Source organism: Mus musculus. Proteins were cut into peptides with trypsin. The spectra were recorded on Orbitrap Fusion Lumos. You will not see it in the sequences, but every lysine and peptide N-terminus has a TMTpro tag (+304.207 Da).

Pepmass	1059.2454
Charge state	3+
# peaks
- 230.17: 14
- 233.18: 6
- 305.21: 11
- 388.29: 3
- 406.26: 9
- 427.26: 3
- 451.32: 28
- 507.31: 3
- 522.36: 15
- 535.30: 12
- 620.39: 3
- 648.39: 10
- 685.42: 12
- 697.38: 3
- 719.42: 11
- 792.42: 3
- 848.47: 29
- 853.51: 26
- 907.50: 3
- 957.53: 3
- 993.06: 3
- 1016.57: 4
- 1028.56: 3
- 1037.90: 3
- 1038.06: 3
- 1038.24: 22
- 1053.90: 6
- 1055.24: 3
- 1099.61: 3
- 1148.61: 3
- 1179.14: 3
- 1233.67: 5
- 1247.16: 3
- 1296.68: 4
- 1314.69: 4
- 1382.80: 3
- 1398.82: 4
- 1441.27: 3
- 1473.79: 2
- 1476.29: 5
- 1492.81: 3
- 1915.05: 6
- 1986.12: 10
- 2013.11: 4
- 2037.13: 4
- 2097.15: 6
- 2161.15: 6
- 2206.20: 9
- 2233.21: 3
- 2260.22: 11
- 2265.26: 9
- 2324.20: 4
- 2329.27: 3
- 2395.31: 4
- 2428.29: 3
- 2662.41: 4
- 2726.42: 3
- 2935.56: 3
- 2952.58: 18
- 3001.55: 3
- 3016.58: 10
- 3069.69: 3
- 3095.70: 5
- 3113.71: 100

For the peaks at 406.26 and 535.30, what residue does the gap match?
The step is 129.04; glutamate (E) has residue mass 129.04 and matches it.

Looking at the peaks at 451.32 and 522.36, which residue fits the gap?
The gap comes to 71.04. The residue that fits is alanine (A), residue mass 71.04.

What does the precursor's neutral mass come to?
3174.714 Da; that is (m/z − 1.00728) times 3.

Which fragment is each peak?
| m/z | ion |
|---|---|
| 305.21 | intact tag |
| 406.26 | b1 |
| 427.26 | y5++ |
| 451.32 | y1 |
| 507.31 | a2 |
| 522.36 | y2 |
| 535.30 | b2 |
| 620.39 | a3 |
| 648.39 | b3 |
| 685.42 | y3 |
| 719.42 | b4 |
| 848.47 | b5 |
| 853.51 | y5 |
| 957.53 | b15++ |
| 1016.57 | y6 |
| 1037.90 | parent-CH4SO+++ |
| 1099.61 | y7-CH4SO |
| 1398.82 | b10 |
| 2013.11 | b16 |

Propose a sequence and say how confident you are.
TELAEPIAIRPTSETVM(ox)YPAYAK
Confidence in the match: 0.99

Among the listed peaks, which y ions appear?
y1, y2, y3, y5 and y6.

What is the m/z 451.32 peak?
The signal at m/z 451.32 is annotated y1: the last residue (K), charge 1+.

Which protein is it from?
Bifunctional glutamate/proline--tRNA ligase (Eprs1, Q8CGC7), residues 1110 to 1132.

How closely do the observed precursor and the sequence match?
Calculated m/z 1059.2450 implies an error of +0.4 ppm.